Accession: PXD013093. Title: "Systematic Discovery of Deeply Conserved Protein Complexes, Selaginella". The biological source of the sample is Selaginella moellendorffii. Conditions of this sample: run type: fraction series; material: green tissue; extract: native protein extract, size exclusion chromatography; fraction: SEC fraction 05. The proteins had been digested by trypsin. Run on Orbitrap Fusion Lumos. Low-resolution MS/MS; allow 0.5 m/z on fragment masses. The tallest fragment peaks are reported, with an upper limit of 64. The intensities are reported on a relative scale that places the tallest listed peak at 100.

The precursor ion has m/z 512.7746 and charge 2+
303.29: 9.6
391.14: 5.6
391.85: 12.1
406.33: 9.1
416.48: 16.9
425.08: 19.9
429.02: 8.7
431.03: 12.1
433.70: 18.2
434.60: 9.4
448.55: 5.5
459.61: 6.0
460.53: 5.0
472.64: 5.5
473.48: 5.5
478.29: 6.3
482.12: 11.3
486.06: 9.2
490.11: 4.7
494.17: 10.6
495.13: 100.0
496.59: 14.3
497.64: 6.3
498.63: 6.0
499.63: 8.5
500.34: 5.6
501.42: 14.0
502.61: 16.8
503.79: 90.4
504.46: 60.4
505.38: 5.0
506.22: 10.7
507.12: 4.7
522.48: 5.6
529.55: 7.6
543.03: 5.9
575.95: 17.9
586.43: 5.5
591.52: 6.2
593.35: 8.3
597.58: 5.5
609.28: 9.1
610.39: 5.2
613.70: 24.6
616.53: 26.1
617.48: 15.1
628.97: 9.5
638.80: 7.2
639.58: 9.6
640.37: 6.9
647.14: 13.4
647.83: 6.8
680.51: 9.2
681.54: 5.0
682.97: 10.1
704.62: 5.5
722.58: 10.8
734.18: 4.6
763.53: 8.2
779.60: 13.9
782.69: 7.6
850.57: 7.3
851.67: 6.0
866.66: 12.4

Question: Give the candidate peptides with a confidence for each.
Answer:
* GTSYSLLQR 0.99

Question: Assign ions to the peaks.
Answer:
y2 303.29
y3 416.48
y4 529.55
y5 616.53
y6 779.60
y7 866.66
b7 722.58
b8 850.57
b5-H2O 478.29
b6-H2O 591.52
b7-H2O 704.62
parent-H2O++ 503.79

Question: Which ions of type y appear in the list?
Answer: y2, y3, y4, y5, y6 and y7.

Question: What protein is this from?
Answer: Uncharacterized protein (SELMODRAFT_71514, D8QQL7), residues 105 to 113 (shared; other genes: 1).

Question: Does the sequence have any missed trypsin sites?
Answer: No site was missed.

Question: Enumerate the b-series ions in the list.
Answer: b7 and b8.